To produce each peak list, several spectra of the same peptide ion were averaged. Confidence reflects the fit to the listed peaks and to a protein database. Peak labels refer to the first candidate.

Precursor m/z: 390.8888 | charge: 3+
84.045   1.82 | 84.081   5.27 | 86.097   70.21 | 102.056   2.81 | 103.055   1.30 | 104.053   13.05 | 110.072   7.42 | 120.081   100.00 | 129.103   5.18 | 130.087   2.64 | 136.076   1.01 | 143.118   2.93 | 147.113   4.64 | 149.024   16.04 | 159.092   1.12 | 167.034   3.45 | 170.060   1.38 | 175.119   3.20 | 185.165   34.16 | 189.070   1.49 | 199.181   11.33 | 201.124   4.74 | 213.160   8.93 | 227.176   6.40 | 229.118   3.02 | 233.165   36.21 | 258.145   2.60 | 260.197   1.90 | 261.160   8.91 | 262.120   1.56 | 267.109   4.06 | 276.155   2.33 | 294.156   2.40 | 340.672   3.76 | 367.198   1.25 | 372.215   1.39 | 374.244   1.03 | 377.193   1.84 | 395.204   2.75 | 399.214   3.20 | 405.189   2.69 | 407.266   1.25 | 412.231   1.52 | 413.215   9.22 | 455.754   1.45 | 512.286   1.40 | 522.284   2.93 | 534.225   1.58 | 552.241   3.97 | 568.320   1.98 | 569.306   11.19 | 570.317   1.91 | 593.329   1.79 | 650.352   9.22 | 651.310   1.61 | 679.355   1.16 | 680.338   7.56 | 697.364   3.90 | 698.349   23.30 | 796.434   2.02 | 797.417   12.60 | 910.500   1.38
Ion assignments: 147.11 is y1 +K; 276.16 is y2 +Q[Deamidated]; 413.22 is y3 +H; 512.29 is y4 +V; 569.31 is y5 +G; 698.35 is y6 +E; 797.42 is y7 +V; 399.21 is y7^2+; 910.50 is y8 +L; 455.75 is y8^2+; 261.16 is b2 +FL; 374.24 is b3 +L; 129.10 is y1-H2O; 130.09 is y1-NH3; 258.15 is y2-H2O; 395.20 is y3-H2O; 680.34 is y6-H2O; 340.67 is y6-H2O^2+; 233.17 is a2; 185.17 is int(LV-CO); 199.18 is int(LL-CO); 201.12 is int(VE-CO); 213.16 is int(LV); 227.18 is int(LL); 229.12 is int(VE); 267.11 is int(HQ[Deamidated]); 294.16 is int(GVH); 84.05 is E-H2O immonium; 84.08 is K-NH3 immonium; 86.10 is L/I immonium; 102.06 is E immonium; 110.07 is H immonium; 120.08 is F immonium; 570.32 is y5 13C
Hits:
1) FLLVEGVHQ[Deamidated]K 99%
Modified residues: deamidation on Q9
Calculated monoisotopic mass: 1169.6445 Da
Backbone bonds with an ion: 8 of 9
Source protein: D-3-phosphoglycerate dehydrogenase (serA, P0A9T0)
Position in protein: 13-22
Species: Escherichia coli
Residues whose order the peaks leave open: F1-L2

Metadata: Sampled organism(s): Escherichia coli. Fragmentation | HCD.